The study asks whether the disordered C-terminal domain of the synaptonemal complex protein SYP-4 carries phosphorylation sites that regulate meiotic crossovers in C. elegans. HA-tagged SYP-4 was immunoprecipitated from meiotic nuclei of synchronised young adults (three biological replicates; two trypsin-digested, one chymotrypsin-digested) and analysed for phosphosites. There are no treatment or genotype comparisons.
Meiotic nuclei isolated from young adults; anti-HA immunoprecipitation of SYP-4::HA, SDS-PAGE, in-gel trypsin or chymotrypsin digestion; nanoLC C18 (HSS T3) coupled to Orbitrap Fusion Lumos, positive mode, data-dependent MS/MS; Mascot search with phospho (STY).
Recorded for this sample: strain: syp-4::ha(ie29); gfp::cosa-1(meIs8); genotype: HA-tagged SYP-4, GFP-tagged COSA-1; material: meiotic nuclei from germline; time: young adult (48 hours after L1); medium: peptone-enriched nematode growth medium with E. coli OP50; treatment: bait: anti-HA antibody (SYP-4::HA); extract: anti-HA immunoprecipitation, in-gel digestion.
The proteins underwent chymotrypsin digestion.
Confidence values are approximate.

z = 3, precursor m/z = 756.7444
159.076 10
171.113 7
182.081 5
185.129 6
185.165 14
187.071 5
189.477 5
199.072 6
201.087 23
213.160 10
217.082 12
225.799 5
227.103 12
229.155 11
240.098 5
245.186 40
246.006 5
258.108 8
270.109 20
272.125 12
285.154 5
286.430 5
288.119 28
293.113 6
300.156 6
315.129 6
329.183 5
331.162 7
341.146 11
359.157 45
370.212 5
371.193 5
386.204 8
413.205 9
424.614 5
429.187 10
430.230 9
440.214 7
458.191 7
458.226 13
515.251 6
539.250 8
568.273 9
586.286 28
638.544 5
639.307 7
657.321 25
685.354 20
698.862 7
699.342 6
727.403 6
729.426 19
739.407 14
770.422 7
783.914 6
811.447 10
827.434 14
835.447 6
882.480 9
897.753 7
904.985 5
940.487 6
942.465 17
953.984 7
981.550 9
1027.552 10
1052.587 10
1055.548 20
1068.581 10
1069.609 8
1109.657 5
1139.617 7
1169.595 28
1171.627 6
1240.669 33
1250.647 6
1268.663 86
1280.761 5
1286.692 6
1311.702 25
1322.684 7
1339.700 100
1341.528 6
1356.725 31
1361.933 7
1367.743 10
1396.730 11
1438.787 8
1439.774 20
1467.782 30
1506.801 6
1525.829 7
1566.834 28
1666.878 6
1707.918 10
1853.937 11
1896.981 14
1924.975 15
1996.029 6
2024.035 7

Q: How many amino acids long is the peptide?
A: 22 residues in total.

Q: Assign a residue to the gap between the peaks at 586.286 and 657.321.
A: The gap amounts to 71.035; the matching residue is alanine (A) at residue mass 71.037.

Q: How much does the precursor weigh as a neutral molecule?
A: Subtract 1.00728 from the m/z and multiply the result by 3: 2267.211 Da.

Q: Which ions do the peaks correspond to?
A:
245.186  y2 +IL
159.076  b2 +AS
288.119  b3 +E
359.157  b4 +A
458.226  b5 +V
586.286  b6 +Q
657.321  b7 +A
942.465  b9 +ER
1055.548  b10 +I
1169.595  b11 +N
1268.663  b12 +V
1339.700  b13 +A
1467.782  b14 +K
827.434  b16^2 +GE
1853.937  b18 +AE
1924.975  b19 +A
2024.035  b20 +V
270.109  b3-H2O
341.146  b4-H2O
440.214  b5-H2O
568.273  b6-H2O
639.307  b7-H2O
1250.647  b12-H2O
1506.801  b15-H2O
953.984  b19-H2O^2
331.162  a4
430.230  a5
1027.552  a10
1240.669  a12
1311.702  a13
1896.981  a19
171.113  int(AV)
185.165  int(VI-CO)
187.071  int(GE)
199.072  int(SE-H2O)
201.087  int(EA)
213.160  int(VI)
217.082  int(SE)
240.098  int(GEA-H2O)
258.108  int(GEA)
272.125  int(AEA)
285.154  int(NVA)
300.156  int(EAV)
370.212  int(AVQA)
371.193  int(AEAV)
386.204  int(AKGE)

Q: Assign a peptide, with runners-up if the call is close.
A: ASEAVQAERINVAKGEAEAVIL
Reliability: confident

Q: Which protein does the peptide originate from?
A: Stomatin-like protein stl-1 (stl-1, H2FLJ1), residues 228 to 249.

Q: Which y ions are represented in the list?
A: y2.

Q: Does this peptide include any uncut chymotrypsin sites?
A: Missed cleavages: none.

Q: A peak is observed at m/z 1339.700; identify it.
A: The ion at m/z 1339.700 is b13, corresponding to the first 13 residues (ASEAVQAERINVA), charge 1+.